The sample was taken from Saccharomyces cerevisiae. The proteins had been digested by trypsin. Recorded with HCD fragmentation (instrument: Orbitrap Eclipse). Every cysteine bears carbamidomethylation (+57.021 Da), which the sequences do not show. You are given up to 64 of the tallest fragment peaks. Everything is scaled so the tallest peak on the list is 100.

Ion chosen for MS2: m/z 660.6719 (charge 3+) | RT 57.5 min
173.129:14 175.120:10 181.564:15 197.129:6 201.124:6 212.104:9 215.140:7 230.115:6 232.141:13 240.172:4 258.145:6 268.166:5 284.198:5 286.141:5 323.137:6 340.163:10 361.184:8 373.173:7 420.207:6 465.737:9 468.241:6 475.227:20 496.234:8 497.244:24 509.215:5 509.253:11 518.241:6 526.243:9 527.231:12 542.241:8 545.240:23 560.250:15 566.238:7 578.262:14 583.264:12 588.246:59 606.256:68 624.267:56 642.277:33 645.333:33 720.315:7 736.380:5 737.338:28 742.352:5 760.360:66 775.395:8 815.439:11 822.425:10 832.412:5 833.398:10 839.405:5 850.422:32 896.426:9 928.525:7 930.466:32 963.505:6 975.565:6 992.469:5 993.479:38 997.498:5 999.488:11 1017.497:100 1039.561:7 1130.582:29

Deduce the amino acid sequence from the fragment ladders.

Precursor m/z 660.6719, charge 3+, neutral mass 1978.994 Da.

y ions: C-terminus first, starting mass water plus a proton (19.018):
y1 175.120: +156.102 = R
y2 232.141: +57.021 = G
y3 361.184: +129.043 = E
y4 475.227: +114.043 = N
y ion 645.333: +170.106 = a gap that may be A + V, or G + L/I (this step gives no order)
y ion 760.360: +115.027 = D
y ion 930.466: +170.106 = a gap that may be A + V, or G + L/I (this step gives no order)
y ion 1017.497: +87.031 = S
y ion 1130.582: +113.085 = L/I
Last y -> MH+ (whole peptide): 849.42 = a gap, left open

b ladder (N-terminus first), start = proton (1.007):
b2 212.104: +211.097 = a gap that may be N + P (this step gives no order)
b ion 340.163: +128.059 = a gap that may be Q, or A + G (this step gives no order)
b ion 526.243: +186.080 = W
b ion 583.264: +57.021 = G
b ion 737.338: +154.074 = a gap that may be G + P (this step gives no order)
b ion 850.422: +113.084 = L/I
b ion 963.505: +113.083 = L/I

These singly charged ions give only part of the sequence: [gap 211.097][gap 128.059]WG[gap 154.074]LLS[gap 170.106]D[gap 170.106]NEGR. Mass does not tell L from I, so L stands for either.

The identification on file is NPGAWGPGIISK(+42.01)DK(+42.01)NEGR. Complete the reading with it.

211.097 Da is NP, whose residues add up to 211.096.
128.059 Da is GA, whose residues add up to 128.059.
154.074 Da is PG, whose residues add up to 154.074.
170.106 Da is K(+42.01), whose residues add up to 170.106.
170.106 Da is K(+42.01), whose residues add up to 170.106.
The peptide's calculated mass is 1978.986 Da.

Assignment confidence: probable, 90%
Peak identities:
| m/z | ion |
|---|---|
| 175.12 | y1 |
| 232.14 | y2 |
| 361.18 | y3 |
| 475.23 | y4 |
| 645.33 | y5 |
| 760.36 | y6 |
| 930.47 | y7 |
| 465.74 | y7++ |
| 1017.50 | y8 |
| 509.25 | y8++ |
| 1130.58 | y9 |
| 212.10 | b2 |
| 340.16 | b4 |
| 526.24 | b5 |
| 583.26 | b6 |
| 737.34 | b8 |
| 850.42 | b9 |
| 963.51 | b10 |
| 742.35 | y6-H2O |
| 999.49 | y8-H2O |
| 323.14 | b4-NH3 |
| 509.22 | b5-NH3 |
| 566.24 | b6-NH3 |
| 720.32 | b8-NH3 |
| 832.41 | b9-H2O |
| 833.40 | b9-NH3 |
| 822.43 | a9 |
| 173.13 | int(IS-CO) |
| 201.12 | int(IS) |
| 258.15 | int(SK(+42.01)) |
| 268.17 | int(PGI) |
| 284.20 | int(GII) |
| 286.14 | int(K(+42.01)D) |
| 373.17 | int(SK(+42.01)D) |